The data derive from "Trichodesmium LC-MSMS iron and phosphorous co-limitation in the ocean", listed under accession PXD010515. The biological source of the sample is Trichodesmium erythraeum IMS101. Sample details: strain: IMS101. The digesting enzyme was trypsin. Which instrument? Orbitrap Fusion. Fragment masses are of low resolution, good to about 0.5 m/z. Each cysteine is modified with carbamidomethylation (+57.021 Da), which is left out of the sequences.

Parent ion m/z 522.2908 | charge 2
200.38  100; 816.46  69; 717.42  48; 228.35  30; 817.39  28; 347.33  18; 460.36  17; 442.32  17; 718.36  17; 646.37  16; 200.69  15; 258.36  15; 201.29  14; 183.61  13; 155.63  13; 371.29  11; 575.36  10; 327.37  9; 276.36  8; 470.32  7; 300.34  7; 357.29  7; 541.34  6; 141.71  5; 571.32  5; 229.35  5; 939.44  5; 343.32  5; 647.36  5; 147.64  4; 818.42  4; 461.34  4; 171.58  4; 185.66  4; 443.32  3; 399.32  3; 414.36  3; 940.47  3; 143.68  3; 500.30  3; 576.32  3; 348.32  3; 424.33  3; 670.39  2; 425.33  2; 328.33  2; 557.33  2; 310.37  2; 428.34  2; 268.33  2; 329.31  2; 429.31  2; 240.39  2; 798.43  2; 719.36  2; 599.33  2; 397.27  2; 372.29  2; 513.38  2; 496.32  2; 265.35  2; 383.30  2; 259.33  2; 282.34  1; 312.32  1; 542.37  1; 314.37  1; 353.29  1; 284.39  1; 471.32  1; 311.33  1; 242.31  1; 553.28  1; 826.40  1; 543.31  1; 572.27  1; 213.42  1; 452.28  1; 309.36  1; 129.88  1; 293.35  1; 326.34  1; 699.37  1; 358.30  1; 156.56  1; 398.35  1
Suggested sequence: NIVAADLAEK (0.99)
Mods: none | Chemical formula: C45H78N12O16 | Calculated mass: 1042.5659 Da | Matched intensity: 65% | Cleavages seen: 7 of 9 | Protein's organism: Trichodesmium erythraeum | Order not fixed by the main ion series: N1-I2, E9-K10
Peak identities: {"200.38": "a2", "228.35": "b2", "258.36": "y2-H2O", "276.36": "y2", "310.37": "b3-NH3", "327.37": "b3", "347.33": "y3", "442.32": "y4-H2O", "460.36": "y4", "461.34": "y4 13C", "557.33": "y5-H2O", "575.36": "y5", "576.32": "y5 13C", "646.37": "y6", "647.36": "y6 13C", "717.42": "y7", "718.36": "y7 13C", "798.43": "y8-H2O", "816.46": "y8", "817.39": "y8 13C"}